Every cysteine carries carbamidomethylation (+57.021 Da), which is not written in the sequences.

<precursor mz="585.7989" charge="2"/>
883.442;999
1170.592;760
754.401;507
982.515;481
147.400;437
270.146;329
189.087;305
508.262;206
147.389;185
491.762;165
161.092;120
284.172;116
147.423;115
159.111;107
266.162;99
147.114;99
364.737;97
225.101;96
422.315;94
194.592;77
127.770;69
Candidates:
1) TSVEFVHSHK, very strong, 99%
PTMs: none; Molecular formula: C52H79N15O16; Precursor error: +0.3 ppm; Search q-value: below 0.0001; Organism: Trichoplusia ni; Neutral mass: 1169.583 Da; Order not shown by the fragments: T1-S2, F5-V6, H7-S8
What each peak is: 147.11 -> y1, 161.09 -> a2, 189.09 -> b2, 266.16 -> y2-H2O, 270.15 -> b3-H2O, 284.17 -> y2, 491.76 -> y8++, 508.26 -> y4, 754.40 -> y6, 883.44 -> y7, 982.52 -> y8, 1170.59 -> precursor

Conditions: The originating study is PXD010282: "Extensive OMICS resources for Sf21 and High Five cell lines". The study covers Spodoptera frugiperda and Trichoplusia ni. Digested with trypsin. Processing: isotope clusters collapsed and converted to charge 1; other peaks left as measured.